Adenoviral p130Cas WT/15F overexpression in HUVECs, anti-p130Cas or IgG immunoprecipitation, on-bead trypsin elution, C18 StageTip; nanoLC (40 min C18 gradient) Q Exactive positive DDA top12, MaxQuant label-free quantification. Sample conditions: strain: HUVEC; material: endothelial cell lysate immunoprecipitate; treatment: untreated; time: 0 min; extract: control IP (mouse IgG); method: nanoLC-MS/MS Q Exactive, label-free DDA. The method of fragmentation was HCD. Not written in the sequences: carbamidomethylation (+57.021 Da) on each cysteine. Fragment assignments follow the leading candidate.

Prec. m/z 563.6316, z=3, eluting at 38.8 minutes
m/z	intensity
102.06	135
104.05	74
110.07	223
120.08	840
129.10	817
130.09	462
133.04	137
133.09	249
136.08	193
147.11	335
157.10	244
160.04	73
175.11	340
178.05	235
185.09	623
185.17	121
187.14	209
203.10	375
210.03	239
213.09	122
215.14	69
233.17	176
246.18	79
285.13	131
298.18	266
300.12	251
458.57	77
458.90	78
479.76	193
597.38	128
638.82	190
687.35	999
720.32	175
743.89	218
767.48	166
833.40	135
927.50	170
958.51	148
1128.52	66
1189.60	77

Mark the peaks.
147.11 (y1 +K); 246.18 (y2 +V); 597.38 (y5 +THL); 767.48 (y7 +GL); 927.50 (y8 +C); 1189.60 (y10 +DF); 638.82 (y11^2 +S); 687.35 (y12^2 +P); 458.57 (y12^3); 743.89 (y13^2 +L); 203.10 (b2 +TT); 129.10 (y1-H2O); 130.09 (y1-NH3); 185.09 (b2-H2O); 298.18 (b3-H2O); 175.11 (a2); 187.14 (int. TL-CO); 215.14 (int. TL); 300.12 (int. PSD); 110.07 (immonium H); 120.08 (immonium F); 133.04 (immonium C(cam)); 458.90 (y12^3+i)

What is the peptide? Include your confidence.
TTLPSDFCGLTHLVK (0.99)